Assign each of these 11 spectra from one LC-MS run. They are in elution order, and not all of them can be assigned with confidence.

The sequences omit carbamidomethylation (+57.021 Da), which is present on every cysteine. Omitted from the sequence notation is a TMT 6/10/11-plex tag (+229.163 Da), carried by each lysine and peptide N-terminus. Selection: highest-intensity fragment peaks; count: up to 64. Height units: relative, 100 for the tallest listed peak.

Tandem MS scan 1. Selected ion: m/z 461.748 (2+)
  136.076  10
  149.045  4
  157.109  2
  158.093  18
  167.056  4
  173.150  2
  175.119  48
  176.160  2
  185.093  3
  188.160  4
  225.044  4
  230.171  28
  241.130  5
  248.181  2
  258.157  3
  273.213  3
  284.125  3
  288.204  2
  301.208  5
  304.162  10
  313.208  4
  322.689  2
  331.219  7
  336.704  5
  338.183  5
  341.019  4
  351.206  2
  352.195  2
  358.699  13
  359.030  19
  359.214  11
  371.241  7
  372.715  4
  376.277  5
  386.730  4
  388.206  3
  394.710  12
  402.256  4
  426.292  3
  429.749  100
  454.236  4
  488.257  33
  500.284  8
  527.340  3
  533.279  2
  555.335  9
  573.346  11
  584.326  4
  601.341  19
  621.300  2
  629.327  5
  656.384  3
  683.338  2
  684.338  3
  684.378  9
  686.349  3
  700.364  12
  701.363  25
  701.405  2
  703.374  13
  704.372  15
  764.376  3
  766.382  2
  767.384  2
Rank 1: none found

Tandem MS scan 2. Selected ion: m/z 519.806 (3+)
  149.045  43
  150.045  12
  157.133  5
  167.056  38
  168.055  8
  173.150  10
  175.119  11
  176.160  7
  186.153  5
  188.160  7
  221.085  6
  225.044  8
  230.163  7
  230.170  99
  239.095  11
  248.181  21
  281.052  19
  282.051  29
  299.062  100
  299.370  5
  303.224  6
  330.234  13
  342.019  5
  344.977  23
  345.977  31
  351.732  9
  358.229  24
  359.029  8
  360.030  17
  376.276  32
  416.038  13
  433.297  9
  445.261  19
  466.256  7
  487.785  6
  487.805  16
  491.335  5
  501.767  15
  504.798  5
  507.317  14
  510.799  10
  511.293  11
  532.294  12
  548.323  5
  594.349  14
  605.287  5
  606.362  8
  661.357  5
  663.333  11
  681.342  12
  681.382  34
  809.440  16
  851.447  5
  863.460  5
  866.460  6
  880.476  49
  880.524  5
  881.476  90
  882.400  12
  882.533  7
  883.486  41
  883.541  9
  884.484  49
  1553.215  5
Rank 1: not identified

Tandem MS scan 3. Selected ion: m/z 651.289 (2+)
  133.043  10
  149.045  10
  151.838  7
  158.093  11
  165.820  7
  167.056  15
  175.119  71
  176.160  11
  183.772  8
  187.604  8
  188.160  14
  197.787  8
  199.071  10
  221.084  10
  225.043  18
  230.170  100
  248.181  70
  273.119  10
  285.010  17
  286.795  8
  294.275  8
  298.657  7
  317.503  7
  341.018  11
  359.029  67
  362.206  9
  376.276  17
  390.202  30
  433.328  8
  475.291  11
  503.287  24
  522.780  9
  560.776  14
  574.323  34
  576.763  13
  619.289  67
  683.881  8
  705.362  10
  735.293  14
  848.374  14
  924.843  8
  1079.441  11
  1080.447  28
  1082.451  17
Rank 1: CIAMCM(ox)DR
How sure: 65%
Lower-ranked matches: CIAM(ox)CMDR 10%; none of these 25%
These differ only in where the modification sits.
Peak annotations, assuming the first:
133.043: Imm-C(cam)
158.093: y1-NH3
175.119: y1
230.170: cleaved tag
273.119: y2-NH3
362.206: a1
390.202: b1
475.291: a2
503.287: b2
574.323: b3
619.289: p-CH4SO 2+
705.362: b4
735.293: y6-CH4SO
848.374: y7-CH4SO

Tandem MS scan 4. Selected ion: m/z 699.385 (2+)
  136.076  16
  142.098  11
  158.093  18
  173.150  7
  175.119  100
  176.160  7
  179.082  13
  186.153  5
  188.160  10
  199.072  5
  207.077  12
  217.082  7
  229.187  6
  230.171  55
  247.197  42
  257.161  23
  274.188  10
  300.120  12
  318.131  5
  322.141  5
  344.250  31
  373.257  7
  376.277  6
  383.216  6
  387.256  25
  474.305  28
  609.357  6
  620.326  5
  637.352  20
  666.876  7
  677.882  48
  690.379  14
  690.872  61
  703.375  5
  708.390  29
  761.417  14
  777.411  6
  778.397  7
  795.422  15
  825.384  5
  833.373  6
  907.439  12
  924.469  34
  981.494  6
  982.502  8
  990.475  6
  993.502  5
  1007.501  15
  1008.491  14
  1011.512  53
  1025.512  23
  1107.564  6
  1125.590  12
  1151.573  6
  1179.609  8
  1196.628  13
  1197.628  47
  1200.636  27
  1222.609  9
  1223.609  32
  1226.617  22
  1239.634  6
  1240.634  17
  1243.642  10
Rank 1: unidentified

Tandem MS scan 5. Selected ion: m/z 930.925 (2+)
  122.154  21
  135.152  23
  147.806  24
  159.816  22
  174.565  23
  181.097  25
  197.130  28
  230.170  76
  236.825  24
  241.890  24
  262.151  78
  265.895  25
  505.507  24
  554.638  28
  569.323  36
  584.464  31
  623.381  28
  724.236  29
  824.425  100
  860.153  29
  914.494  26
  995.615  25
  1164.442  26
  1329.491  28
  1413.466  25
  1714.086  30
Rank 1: GGPQVCWEDEPDSR
How sure: 60%
Lower-ranked matches: none of these 40%
Peak annotations:
230.170: cleaved tag
262.151: y2
569.323: b4

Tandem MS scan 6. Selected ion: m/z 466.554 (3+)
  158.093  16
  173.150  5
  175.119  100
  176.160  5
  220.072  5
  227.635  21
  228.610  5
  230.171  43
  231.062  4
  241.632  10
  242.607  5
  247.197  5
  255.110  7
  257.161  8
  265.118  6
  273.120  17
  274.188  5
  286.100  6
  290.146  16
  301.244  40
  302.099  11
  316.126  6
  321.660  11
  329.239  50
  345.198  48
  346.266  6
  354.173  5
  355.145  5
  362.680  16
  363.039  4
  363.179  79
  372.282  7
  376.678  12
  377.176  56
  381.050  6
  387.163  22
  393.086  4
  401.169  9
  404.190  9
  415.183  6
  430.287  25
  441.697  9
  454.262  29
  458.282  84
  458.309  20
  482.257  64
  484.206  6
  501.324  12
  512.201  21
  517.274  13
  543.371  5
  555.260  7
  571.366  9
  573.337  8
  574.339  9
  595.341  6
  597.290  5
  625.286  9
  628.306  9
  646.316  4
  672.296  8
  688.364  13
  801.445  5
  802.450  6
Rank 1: no reliable match

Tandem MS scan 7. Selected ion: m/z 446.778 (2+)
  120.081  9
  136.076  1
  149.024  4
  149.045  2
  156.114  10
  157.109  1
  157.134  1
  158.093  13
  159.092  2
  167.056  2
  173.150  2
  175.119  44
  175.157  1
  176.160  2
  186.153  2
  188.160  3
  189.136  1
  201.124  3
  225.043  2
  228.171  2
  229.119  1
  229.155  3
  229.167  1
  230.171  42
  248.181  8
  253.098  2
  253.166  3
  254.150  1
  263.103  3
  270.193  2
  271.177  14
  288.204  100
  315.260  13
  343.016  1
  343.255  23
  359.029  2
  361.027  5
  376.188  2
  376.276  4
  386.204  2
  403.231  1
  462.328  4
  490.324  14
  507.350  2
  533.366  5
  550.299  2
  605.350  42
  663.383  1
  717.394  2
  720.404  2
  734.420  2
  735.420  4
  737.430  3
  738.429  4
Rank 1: no peptide assigned

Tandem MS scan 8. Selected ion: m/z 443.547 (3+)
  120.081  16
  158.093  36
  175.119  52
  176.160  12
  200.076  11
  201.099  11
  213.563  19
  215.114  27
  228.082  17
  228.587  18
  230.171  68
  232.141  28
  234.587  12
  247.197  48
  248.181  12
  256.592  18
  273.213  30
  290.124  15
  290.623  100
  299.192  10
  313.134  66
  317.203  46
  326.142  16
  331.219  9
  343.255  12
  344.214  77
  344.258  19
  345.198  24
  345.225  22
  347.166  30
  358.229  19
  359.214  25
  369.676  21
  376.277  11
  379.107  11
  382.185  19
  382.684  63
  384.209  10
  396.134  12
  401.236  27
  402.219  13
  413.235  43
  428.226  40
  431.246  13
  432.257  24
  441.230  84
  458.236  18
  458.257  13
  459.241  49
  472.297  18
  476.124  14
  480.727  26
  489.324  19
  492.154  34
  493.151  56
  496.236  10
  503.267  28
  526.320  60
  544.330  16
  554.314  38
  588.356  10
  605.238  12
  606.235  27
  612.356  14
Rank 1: unidentified

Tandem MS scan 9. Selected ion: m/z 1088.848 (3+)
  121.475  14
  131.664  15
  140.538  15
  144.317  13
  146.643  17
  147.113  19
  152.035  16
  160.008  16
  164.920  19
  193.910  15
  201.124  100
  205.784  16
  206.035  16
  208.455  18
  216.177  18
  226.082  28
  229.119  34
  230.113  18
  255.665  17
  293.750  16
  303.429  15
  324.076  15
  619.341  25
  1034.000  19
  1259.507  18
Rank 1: unidentified

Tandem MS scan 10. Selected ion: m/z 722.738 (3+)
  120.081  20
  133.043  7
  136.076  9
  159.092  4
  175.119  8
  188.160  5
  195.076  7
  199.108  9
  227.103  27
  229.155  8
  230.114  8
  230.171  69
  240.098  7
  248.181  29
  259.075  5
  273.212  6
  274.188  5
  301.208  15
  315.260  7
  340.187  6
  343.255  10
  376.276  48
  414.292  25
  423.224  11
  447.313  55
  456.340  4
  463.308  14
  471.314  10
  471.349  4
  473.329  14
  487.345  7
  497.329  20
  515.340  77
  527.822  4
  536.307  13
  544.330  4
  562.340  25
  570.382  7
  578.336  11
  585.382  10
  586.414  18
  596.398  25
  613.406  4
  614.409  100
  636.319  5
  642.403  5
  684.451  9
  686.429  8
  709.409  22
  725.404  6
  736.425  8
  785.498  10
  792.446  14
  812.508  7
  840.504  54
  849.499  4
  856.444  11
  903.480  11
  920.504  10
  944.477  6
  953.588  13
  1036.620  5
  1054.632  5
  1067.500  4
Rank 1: no peptide assigned
Some peaks fit a peptide that may have been co-isolated: ALTVPELTQQM(ox)FDAK, 3+, precursor 722.74. Ions: y1 376.276, b2 414.292, y2 447.313, b3 515.340, y3 562.340, b4 614.409, y4 709.409, b6 840.504, y5 856.444, b7 953.588, b8 1054.632

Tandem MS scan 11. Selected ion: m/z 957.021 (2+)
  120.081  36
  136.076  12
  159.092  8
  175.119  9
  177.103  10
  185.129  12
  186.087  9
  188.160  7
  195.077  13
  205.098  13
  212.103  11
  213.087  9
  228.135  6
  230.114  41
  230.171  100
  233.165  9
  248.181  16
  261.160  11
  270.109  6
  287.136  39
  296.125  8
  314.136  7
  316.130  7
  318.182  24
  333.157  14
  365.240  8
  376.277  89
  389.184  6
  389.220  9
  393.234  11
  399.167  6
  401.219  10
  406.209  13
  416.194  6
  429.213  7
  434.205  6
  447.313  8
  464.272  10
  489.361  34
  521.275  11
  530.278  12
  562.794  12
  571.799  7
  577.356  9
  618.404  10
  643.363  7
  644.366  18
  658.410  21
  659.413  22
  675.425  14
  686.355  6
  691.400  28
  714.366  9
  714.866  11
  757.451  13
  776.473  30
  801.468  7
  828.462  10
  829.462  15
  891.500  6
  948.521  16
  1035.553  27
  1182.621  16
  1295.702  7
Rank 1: unassigned

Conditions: The sample derives from Mus musculus. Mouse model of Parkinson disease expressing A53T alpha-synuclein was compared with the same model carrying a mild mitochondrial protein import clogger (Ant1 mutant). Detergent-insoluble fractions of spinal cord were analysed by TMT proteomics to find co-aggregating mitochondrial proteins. The sample: material: spinal cord, Triton X-100 insoluble fraction; extract: 0.5% Triton X-100 insoluble fraction. Digest: trypsin. Analysis was carried out on Orbitrap Fusion Lumos.